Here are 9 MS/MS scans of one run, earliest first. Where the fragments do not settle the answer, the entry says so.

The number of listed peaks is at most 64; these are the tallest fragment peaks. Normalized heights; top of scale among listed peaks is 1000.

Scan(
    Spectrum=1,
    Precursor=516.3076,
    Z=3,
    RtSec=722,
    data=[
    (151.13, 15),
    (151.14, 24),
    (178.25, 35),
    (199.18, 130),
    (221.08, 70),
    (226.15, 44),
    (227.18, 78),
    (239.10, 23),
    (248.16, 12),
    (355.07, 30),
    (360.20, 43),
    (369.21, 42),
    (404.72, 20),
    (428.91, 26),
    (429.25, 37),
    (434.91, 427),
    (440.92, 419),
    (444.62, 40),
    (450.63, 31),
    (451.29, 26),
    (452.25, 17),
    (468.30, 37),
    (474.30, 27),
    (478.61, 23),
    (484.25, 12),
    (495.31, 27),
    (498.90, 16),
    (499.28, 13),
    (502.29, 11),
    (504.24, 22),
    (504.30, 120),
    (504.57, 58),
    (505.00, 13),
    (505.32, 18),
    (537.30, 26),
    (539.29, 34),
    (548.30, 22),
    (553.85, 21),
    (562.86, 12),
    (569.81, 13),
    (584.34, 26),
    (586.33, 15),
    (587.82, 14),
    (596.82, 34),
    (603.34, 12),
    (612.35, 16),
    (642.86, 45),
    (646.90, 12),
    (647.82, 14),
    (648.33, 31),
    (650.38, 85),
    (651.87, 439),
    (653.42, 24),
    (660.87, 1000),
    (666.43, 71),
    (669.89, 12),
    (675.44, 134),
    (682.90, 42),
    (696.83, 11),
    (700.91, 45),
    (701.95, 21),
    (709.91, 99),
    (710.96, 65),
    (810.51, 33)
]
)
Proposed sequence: LLPKKTESHHKTK - secure
From protein: Histone H2A type 1-J (H2AC14, Q99878)
Neutral mass: 1545.901 Da
Stretches of unproven order: T6-E7
Labelled peaks: 660.87 y11^2+, 651.87 y11-H2O^2+, 440.92 y11^3+, 199.18 a2, 650.38 y5, 227.18 b2, 700.91 b12^2+, 226.15 int(PK), 360.20 y6-H2O^2+, 369.21 y6^2+, 539.29 y9-H2O^2+, 810.51 b7, 495.31 y4-H2O, 584.34 int(PKKTE), 478.61 y12^3+, 548.30 y9^2+, 612.35 y10^2+, 586.33 b10^2+, 484.25 y8^2+, 603.34 y10-H2O^2+, 248.16 y2

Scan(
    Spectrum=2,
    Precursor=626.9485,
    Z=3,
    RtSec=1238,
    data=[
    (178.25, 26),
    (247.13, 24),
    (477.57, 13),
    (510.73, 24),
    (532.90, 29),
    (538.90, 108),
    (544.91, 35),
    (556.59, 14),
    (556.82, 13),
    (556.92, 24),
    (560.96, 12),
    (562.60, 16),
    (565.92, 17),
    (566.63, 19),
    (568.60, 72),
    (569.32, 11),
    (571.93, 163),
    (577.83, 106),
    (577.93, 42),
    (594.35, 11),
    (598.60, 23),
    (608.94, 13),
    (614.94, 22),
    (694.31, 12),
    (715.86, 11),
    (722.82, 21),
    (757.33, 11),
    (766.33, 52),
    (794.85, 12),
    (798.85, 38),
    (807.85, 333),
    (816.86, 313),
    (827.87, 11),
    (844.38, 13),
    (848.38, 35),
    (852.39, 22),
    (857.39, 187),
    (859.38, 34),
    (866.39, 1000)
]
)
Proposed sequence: SHKSYSCQVTHEGSTVE - probable
From protein: Immunoglobulin lambda constant 3 (IGLC3, P0DOY3)
Neutral mass: 1877.824 Da
Stretches of unproven order: S1-H2, K3-V9, T10-E12
Labelled peaks: 866.39 b16^2+, 807.85 b15-H2O^2+, 816.86 b15^2+, 857.39 b16-H2O^2+, 766.33 b14^2+, 859.38 y8, 510.73 b9^2+, 247.13 y2, 722.82 b13^2+, 694.31 b12^2+, 757.33 b14-H2O^2+, 827.87 y15^2+

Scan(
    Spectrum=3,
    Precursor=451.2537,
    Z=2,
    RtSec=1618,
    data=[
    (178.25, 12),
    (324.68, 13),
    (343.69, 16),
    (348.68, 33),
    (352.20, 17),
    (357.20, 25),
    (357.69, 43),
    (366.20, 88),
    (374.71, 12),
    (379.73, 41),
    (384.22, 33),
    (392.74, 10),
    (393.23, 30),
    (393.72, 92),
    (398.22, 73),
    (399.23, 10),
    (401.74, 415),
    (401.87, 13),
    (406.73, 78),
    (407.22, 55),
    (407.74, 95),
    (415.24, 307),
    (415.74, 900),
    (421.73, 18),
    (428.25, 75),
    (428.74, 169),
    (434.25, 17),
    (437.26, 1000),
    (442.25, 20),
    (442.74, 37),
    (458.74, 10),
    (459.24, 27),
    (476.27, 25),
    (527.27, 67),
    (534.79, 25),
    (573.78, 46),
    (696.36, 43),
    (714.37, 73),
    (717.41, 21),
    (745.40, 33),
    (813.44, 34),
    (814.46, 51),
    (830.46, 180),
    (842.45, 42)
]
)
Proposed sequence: none found
Neutral mass: 900.493 Da

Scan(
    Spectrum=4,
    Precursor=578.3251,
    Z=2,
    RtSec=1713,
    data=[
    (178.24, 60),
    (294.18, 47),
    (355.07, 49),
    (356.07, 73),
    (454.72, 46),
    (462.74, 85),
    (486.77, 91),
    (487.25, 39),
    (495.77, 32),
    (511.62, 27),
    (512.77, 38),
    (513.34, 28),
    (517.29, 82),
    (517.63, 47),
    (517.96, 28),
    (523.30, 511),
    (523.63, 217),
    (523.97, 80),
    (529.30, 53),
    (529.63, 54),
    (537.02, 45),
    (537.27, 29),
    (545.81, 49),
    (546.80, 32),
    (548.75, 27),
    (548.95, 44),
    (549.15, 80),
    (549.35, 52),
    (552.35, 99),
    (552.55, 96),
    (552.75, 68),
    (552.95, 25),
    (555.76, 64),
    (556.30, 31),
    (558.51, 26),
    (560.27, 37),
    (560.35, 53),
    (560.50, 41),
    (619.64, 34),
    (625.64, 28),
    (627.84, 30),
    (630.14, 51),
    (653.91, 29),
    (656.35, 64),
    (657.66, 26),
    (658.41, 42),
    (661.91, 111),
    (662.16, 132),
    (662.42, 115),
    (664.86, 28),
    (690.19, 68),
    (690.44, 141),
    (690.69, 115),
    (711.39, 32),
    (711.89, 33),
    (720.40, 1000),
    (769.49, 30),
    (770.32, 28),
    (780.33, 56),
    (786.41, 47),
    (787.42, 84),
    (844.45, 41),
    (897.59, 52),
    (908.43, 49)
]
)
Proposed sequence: unidentified
Neutral mass: 1154.636 Da

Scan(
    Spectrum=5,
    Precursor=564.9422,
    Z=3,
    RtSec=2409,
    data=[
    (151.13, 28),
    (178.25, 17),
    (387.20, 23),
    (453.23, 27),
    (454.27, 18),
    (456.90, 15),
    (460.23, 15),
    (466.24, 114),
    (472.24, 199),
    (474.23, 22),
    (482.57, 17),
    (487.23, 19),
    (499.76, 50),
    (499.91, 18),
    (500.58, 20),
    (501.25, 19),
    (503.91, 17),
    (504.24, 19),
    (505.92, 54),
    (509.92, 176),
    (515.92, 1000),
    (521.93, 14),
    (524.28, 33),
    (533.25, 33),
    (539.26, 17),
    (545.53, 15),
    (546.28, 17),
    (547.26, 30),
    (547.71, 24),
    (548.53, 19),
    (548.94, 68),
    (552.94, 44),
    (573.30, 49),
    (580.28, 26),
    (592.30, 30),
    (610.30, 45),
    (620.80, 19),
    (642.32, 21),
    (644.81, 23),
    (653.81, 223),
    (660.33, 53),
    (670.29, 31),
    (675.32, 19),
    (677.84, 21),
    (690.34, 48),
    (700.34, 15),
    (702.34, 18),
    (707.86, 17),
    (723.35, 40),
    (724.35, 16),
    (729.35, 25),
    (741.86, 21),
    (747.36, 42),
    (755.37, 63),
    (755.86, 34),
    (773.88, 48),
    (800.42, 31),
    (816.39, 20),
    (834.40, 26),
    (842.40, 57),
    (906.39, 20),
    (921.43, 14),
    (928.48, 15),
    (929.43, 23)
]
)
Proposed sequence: (+42.01)-STRSVSSSSYRRMF - secure
From protein: Vimentin (VIM, P08670)
Neutral mass: 1691.805 Da
Stretches of unproven order: T2-R3, Y10-R11, R12-F14
Labelled peaks: 653.81 y11^2+, 755.37 y5-NH3, 842.40 y6-NH3, 660.33 b6, 573.30 b5, 773.88 y13-NH3^2+, 690.34 b12-NH3^2+, 610.30 y10^2+, 747.36 b7, 723.35 y12-NH3^2+, 755.86 b13-NH3^2+, 592.30 y4-NH3, 453.23 y3, 834.40 b8, 729.35 b7-H2O, 387.20 b3, 929.43 y7-NH3, 644.81 y11-H2O^2+, 474.23 b4, 642.32 b6-H2O, 816.39 b8-H2O, 620.80 b11^2+, 921.43 b9, 521.93 y13^3+

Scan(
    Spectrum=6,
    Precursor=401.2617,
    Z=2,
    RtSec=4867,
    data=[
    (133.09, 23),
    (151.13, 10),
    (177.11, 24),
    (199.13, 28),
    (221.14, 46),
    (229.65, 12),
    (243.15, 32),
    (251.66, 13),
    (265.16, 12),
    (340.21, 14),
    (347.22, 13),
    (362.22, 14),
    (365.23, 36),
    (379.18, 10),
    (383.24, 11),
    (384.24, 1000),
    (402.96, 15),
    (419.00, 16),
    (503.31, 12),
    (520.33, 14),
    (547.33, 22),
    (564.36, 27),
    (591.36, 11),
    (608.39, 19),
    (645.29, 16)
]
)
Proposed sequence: none found
Neutral mass: 800.509 Da

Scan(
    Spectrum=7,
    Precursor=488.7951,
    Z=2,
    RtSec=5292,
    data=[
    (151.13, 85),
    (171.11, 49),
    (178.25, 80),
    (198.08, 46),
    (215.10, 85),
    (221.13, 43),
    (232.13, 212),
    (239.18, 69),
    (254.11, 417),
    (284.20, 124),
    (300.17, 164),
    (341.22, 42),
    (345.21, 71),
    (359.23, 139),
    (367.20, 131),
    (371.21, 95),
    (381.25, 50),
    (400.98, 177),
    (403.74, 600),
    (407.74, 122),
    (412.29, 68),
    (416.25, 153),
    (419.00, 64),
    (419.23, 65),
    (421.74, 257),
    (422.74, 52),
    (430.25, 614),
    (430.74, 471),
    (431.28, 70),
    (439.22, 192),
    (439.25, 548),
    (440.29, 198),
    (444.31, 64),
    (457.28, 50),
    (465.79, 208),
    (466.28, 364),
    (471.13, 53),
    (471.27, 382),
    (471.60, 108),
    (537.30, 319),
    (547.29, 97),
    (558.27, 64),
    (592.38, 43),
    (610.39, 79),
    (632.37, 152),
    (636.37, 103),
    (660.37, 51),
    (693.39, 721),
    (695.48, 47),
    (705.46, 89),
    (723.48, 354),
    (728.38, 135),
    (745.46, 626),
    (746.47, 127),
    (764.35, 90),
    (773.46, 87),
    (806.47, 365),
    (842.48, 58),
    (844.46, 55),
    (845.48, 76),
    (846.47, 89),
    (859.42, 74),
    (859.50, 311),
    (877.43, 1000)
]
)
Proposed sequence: NILVGYKAV - uncertain; else GLLGITAFKG - outside chance
Neutral mass: 975.576 Da
Labelled peaks, assuming the first: 430.25 b8^2+, 537.30 y5, 859.50 b8, 421.74 b8-NH3^2+, 232.13 y4-NH3^2+, 440.29 b4, 632.37 a6, 636.37 y6, 412.29 a4, 842.48 b8-NH3, 660.37 b6, 171.11 y2-H2O, 341.22 b3

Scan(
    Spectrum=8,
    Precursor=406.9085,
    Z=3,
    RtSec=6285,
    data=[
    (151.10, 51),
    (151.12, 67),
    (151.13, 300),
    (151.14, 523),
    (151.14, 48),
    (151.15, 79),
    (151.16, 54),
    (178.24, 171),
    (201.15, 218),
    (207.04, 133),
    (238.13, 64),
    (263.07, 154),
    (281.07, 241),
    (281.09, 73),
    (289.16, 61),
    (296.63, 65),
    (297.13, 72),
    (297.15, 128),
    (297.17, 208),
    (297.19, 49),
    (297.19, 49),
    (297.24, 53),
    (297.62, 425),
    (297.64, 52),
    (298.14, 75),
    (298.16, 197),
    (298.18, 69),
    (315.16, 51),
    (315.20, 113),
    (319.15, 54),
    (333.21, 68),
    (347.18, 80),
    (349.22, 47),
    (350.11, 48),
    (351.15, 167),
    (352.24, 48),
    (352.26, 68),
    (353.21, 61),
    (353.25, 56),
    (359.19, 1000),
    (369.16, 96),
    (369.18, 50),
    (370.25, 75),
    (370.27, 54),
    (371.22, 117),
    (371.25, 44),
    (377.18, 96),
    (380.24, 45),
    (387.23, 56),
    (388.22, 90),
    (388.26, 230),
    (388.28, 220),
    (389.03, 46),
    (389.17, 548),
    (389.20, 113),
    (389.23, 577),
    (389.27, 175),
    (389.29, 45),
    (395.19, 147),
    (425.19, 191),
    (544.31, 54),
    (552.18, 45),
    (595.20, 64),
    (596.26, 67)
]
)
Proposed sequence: unassigned
Neutral mass: 1217.704 Da

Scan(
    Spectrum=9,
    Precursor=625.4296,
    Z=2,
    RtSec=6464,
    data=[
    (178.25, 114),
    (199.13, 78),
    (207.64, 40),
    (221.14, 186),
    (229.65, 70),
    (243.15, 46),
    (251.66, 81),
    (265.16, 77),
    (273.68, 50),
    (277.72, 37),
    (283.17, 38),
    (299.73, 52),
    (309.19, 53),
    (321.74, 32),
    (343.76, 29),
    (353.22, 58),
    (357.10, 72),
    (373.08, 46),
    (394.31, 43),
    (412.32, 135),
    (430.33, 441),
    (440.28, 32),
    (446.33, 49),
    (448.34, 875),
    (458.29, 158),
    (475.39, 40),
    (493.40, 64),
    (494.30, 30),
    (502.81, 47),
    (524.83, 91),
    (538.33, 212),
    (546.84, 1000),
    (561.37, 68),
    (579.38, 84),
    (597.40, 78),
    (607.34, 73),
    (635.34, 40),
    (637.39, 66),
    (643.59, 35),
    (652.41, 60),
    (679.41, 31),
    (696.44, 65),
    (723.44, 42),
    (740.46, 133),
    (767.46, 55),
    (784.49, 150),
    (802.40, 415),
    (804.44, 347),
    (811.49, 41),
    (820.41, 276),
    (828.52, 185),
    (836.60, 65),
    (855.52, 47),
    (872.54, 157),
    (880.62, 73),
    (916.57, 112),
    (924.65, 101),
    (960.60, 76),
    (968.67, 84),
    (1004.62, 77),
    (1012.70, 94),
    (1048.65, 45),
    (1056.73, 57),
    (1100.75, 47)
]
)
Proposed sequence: unknown
Neutral mass: 1248.845 Da

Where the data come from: Taxonomy: Homo sapiens. Immunopeptidome study searching for HLA class I ligands derived from upstream open reading frames (uORFs) in malignant and benign tissues to find tumor-associated antigens. This deposit holds only benign CD34-enriched hematopoietic progenitor cells from five donors, each measured in 3 to 5 technical replicate injections. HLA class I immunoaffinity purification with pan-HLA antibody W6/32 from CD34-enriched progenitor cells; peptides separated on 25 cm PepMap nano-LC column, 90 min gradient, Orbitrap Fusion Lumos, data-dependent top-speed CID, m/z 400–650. The sample: material: CD34-enriched hematopoietic progenitor cells from mobilized blood; clinical group: benign (no hematological malignancy); extract: HLA class I peptides (W6/32 immunoaffinity); method: nano-LC-MS/MS, Orbitrap Fusion Lumos, CID, positive. No protease was added before measurement. These are CID spectra.